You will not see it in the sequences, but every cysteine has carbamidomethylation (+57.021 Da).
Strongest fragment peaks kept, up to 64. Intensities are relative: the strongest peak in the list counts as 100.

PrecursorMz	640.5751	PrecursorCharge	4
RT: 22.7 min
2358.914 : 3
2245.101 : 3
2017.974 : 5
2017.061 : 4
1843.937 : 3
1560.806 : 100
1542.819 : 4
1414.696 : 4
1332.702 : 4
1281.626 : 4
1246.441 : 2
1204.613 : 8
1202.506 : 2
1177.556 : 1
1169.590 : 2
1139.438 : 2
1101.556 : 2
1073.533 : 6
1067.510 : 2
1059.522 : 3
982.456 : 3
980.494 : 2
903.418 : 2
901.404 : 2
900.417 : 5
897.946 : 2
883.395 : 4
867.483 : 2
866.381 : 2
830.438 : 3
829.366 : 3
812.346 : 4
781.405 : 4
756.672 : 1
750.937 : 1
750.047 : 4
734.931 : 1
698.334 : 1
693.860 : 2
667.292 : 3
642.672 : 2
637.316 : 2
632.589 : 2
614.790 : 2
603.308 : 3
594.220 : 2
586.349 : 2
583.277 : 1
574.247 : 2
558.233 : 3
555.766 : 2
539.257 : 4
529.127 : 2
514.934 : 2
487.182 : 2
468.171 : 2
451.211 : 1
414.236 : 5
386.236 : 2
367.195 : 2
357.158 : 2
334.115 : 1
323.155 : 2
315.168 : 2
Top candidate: LSNVEGDNAVPMQHNNRPTQPLK
Match confidence: strong, 90%
PTMs: none | Chemical formula: C107H175N35O36S | Error: +2.1 ppm | Bond coverage: 8 of 22 | Source protein: Carbonic anhydrase 1 (CA1, P00915) | Organism: Homo sapiens | Observed mass: 2558.271 Da | Cleavage: one end was not made by the enzyme | Order not shown by the fragments: L1-N3, E5-G6, D7-N8, P11-M12, Q13-P18, T19-K23
Explained peaks: 586.349 is y5, 1332.702 is y11, 1560.806 is y13 +PM, 830.438 is y14²⁺ +V, 980.494 is y17²⁺ +DNA, 1073.533 is y19²⁺ +EG, 2245.101 is y20 +V, 315.168 is b3 +LSN, 414.236 is b4 +V, 829.366 is b8, 900.417 is b9 +A, 1542.819 is y13-H2O, 583.277 is b6-NH3, 812.346 is b8-NH3, 883.395 is b9-NH3, 982.456 is b10-NH3, 357.158 is internal PMQ

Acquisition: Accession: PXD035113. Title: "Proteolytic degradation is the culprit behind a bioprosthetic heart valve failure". The sample analysed here came from Homo sapiens. enzyme=trypsin. The spectra were recorded on maXis.